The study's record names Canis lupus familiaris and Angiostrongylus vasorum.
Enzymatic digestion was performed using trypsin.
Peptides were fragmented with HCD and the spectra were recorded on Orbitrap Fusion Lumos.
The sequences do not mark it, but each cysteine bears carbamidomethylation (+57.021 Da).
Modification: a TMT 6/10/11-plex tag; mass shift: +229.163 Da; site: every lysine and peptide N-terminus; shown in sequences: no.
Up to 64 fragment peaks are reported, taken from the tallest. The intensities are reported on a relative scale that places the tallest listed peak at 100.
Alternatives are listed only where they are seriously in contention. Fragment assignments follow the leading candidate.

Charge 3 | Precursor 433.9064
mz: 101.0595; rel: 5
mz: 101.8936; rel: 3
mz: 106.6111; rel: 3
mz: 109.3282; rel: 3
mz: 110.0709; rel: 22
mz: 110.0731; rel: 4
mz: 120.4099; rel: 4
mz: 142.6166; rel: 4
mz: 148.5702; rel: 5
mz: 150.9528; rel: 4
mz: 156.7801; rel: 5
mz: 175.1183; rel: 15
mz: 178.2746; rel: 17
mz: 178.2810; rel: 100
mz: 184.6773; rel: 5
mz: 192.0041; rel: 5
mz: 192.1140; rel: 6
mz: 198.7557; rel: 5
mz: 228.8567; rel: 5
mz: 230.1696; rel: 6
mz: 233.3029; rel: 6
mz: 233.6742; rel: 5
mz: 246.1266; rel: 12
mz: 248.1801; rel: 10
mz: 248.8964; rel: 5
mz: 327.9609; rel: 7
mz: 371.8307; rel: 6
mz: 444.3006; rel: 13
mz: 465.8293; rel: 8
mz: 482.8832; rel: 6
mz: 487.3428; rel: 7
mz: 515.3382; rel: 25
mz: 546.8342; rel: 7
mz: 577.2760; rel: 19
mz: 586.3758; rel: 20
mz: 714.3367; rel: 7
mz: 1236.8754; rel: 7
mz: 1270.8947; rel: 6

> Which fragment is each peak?
  175.1183 y1+
  577.2760 y4+
  714.3367 y5+
  444.3006 b2+
  515.3382 b3+
  586.3758 b4+
  487.3428 a3+
  110.0709 immonium H
  230.1696 tag ion

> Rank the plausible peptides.
LTAAHCLER
Conf.: confident, 99%